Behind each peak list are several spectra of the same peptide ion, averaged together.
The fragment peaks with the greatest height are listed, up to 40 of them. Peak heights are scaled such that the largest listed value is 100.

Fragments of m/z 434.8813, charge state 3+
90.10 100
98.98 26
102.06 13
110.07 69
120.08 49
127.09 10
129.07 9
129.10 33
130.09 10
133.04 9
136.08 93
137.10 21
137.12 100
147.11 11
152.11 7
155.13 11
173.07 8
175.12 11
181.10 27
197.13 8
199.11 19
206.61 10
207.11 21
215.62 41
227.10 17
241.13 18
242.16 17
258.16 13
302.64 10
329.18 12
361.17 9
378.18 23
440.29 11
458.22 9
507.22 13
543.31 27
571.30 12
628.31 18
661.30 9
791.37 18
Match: TRCPIAGPEC(+57.02)AK 90%
Molecular formula: C53H91N17O17S2 | Calculated monoisotopic mass: 1301.6220 Da | Cleavages seen: 9 of 11 | Protein's organism: Escherichia coli | Order not fixed by the main ion series: T1-R2, C10-A11
Explained peaks: 102.06 imm(E) | 129.10 y1-H2O | 130.09 y1-NH3 | 133.04 imm(C(cam)) | 147.11 y1 | 241.13 b2-NH3 | 258.16 b2 | 302.64 y5^2 | 361.17 b3 | 378.18 y3 | 458.22 b4 | 507.22 y4 | 543.31 a5 | 571.30 b5 | 661.30 y6

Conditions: Source organism: Escherichia coli. Fragmentation method: HCD.